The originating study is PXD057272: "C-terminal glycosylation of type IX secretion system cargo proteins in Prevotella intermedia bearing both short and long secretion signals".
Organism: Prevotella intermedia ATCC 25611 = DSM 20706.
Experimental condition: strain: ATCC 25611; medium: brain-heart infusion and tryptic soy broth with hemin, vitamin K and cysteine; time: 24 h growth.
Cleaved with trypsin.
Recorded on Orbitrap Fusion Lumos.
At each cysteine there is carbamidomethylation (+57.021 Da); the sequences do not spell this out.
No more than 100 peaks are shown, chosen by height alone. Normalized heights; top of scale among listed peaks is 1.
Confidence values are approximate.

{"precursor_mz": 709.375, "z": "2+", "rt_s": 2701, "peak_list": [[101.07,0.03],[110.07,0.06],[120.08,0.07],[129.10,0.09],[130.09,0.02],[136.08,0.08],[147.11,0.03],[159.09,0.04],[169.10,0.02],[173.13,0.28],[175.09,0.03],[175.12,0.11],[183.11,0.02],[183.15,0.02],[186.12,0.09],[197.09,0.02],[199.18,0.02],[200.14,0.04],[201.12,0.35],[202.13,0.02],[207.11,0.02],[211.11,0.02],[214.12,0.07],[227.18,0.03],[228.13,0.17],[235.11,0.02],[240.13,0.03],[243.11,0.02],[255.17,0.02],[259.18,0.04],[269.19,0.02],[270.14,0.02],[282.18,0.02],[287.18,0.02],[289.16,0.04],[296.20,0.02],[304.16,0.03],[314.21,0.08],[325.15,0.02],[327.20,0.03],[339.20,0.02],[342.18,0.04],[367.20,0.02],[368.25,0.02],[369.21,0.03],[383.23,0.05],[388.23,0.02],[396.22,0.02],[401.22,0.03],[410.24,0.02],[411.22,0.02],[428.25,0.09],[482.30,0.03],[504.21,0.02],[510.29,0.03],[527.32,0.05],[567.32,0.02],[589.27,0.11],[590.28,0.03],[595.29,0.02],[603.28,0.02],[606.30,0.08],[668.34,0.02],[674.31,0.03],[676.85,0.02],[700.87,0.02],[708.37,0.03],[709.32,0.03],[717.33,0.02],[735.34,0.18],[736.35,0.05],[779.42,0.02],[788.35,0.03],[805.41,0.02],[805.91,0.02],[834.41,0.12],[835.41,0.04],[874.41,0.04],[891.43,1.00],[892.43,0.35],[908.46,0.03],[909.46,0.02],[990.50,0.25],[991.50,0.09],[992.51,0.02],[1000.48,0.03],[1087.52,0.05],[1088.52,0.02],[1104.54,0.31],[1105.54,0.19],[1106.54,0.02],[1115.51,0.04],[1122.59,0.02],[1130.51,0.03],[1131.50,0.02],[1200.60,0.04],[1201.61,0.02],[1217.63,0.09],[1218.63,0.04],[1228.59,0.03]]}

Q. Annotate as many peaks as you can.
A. {"175.12": "y1", "289.16": "y2", "388.23": "y3", "606.30": "y4", "735.34": "y5", "834.41": "y6", "891.43": "y7", "990.50": "y8", "1104.54": "y9", "1217.63": "y10", "201.12": "b2", "314.21": "b3", "428.25": "b4", "527.32": "b5", "589.27": "y4-NH3", "717.33": "y5-H2O", "874.41": "y7-NH3", "1087.52": "y9-NH3", "1200.60": "y10-NH3", "183.11": "b2-H2O", "296.20": "b3-H2O", "410.24": "b4-H2O", "411.22": "b4-NH3", "510.29": "b5-NH3", "567.32": "b6-NH3", "173.13": "a2", "700.87": "prec-NH3^2", "186.12": "internal NV-CO", "199.18": "internal LL-CO", "200.14": "internal LN-CO", "214.12": "internal NV", "227.18": "internal LL", "228.13": "internal LN", "327.20": "internal LNV", "504.21": "internal GVEW(diox)", "159.09": "W immonium", "202.13": "b2 isotope", "590.28": "y4-NH3 isotope", "736.35": "y5 isotope", "835.41": "y6 isotope", "892.43": "y7 isotope", "991.50": "y8 isotope", "992.51": "y8 2nd isotope", "1088.52": "y9-NH3 isotope", "1105.54": "y9 isotope", "1106.54": "y9 2nd isotope", "1201.61": "y10-NH3 isotope", "1218.63": "y10 isotope"}

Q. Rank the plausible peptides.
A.
- SLLNVGVEW(diox)VNR, probability 0.90

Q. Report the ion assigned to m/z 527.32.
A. The ion b5 accounts for m/z 527.32: the first 5 residues (SLLNV), charge 1+.

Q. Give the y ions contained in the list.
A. y1, y2, y3, y4, y5, y6, y7, y8, y9 and y10.